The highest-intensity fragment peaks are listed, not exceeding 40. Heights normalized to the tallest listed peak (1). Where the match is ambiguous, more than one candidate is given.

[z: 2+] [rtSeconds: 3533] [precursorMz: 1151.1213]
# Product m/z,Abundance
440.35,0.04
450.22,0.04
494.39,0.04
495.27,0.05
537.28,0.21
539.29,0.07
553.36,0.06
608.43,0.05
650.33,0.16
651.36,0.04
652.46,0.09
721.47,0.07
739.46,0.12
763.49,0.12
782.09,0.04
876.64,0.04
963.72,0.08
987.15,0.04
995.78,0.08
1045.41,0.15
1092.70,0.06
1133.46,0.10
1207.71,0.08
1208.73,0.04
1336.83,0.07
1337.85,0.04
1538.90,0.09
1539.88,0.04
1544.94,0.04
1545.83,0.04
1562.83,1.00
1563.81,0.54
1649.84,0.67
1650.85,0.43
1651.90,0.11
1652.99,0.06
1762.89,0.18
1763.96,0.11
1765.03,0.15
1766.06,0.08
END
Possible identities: {"LVVGGLLSPEEDQ(+0.98)SLLLSQFR": 0.98}
Elemental formula: C103H169N25O34
Error: +0.7 ppm
Intensity explained: 90%
Cleavages seen: 14 of 20
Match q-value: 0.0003
From protein: Nucleolar complex protein 4 homolog (NOC4L, Q9BVI4)
Protein's organism: Homo sapiens
Ion assignments: 450.22 is y3 | 537.28 is y4 | 650.33 is y5 | 763.49 is y6 | 876.64 is y7 | 963.72 is y8 | 1092.70 is y9 | 1207.71 is y10 | 1336.83 is y11 | 1562.83 is y13 | 782.09 is y13^2 | 1649.84 is y14 | 1762.89 is y15 | 995.78 is y18^2 | 1045.41 is y19^2 | 539.29 is b6 | 652.46 is b7 | 739.46 is b8 | 1538.90 is b15 | 1765.03 is b17 | 1544.94 is y13-H2O | 1545.83 is y13-NH3 | 721.47 is b8-H2O | 651.36 is y5 13C | 1208.73 is y10 13C | 1337.85 is y11 13C | 1539.88 is b15 13C | 1563.81 is y13 13C | 1650.85 is y14 13C | 1763.96 is y15 13C | 1766.06 is b17 13C

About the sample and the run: Taxon: Homo sapiens. Recorded for this sample: strain: HEK293T; material: cells; treatment: bait: MALAT1-targeting guide RNA; method: CARPID proximity labelling, LC-MS/MS. Cleavage enzyme: trypsin. Fragment tolerance: 0.5 m/z.